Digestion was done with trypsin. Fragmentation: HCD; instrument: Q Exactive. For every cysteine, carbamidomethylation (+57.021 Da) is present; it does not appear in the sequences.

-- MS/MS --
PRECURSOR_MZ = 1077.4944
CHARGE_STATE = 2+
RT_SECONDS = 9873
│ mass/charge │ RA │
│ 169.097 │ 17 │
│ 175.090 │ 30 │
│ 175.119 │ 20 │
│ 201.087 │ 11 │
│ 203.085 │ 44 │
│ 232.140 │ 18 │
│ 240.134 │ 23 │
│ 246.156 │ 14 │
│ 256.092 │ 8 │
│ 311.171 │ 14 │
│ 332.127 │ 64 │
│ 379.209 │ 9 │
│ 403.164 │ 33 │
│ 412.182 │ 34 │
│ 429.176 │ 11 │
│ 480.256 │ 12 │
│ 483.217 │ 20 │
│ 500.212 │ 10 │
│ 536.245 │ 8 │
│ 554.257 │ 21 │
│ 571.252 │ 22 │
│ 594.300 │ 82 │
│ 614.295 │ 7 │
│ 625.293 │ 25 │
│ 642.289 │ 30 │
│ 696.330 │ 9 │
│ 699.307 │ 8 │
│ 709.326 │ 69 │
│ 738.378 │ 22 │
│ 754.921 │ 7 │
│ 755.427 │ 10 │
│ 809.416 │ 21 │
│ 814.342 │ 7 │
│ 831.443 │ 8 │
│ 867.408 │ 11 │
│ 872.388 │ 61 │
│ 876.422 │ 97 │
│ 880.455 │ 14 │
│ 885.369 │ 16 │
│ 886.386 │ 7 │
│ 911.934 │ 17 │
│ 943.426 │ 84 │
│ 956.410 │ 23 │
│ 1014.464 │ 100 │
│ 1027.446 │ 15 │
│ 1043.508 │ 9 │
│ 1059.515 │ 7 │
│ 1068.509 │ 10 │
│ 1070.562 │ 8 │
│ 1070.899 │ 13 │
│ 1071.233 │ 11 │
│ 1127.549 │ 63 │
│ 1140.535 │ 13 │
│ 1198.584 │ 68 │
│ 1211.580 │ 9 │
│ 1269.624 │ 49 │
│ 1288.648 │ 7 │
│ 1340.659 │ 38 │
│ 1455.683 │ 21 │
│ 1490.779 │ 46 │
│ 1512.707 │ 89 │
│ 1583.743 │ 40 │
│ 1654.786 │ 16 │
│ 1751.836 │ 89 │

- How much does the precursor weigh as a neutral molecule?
  Neutral mass: 2152.974 Da; formula: (m/z − 1.00728) × 2.

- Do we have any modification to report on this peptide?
  Yes. To report: deamidation on N17.

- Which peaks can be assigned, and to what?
  175.119: y1, 232.140: y2, 379.209: y3, 480.256: y4, 594.300: y5, 709.326: y6, 872.388: y7, 943.426: y8, 1014.464: y9, 1127.549: y10, 1198.584: y11, 1269.624: y12, 1340.659: y13, 1455.683: y14, 1512.707: y15, 1583.743: y16, 1654.786: y17, 1751.836: y18, 876.422: y18^2+, 911.934: y19^2+, 203.085: b2, 332.127: b3, 403.164: b4, 500.212: b5, 571.252: b6, 642.289: b7, 699.307: b8, 814.342: b9, 885.369: b10, 956.410: b11, 1027.446: b12, 1140.535: b13, 1211.580: b14, 867.408: y18-H2O^2+, 175.090: a2, 614.295: a7, 169.097: int. AP, 201.087: int. EA, 240.134: int. APA, 311.171: int. APAA, 412.182: int. PAAGD, 483.217: int. PAAGDA

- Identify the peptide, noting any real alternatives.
  AMEAPAAGDAAALAAYN[Deamidated]NTFGR
Confidence: strong
Lower-ranked matches: AMEAPAAGDAAALAAYNN[Deamidated]TFGR (very weak)